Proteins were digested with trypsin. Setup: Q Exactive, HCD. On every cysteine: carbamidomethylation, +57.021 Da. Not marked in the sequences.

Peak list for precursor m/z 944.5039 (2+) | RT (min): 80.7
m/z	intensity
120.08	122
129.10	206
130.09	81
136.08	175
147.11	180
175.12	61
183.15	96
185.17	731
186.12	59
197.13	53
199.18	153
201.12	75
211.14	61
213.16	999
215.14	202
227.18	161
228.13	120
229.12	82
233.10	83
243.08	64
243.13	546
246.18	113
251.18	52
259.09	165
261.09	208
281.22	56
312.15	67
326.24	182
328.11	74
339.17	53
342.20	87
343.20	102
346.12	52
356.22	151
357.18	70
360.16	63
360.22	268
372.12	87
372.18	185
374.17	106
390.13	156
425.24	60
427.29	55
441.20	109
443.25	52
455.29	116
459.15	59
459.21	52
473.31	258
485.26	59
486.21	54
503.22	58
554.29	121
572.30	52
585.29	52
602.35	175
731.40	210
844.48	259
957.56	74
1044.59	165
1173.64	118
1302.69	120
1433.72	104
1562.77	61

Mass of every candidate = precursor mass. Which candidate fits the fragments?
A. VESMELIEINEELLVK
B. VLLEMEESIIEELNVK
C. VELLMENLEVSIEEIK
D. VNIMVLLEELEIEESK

(B)

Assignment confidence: confident
Marked peaks: y1 at 147.11; y2 at 246.18; y3 at 360.22; y4 at 473.31; y5 at 602.35; y6 at 731.40; y7 at 844.48; y8 at 957.56; y9 at 1044.59; y10 at 1173.64; y11 at 1302.69; y12 at 1433.72; y13 at 1562.77; b2 at 213.16; b3 at 326.24; b4 at 455.29; y1-18 at 129.10; y1-17 at 130.09; y3-17 at 343.20; a2 at 185.17; a4 at 427.29; internal LL-28 at 199.18; internal SI at 201.12; internal LE-28 at 215.14; internal LL at 227.18; internal LN at 228.13; internal EM-28 at 233.10; internal EM-18 at 243.08; internal LE at 243.13; internal EE at 259.09; internal EM at 261.09; internal EES-18 at 328.11; internal ELN-18 at 339.17; internal EES at 346.12; internal LLE at 356.22; internal ELN at 357.18; internal EME-18 at 372.12; internal IEE at 372.18; internal LEM at 374.17; internal EME at 390.13; internal ESII at 443.25; internal EESI at 459.21; internal IIEE at 485.26; internal LEME at 503.22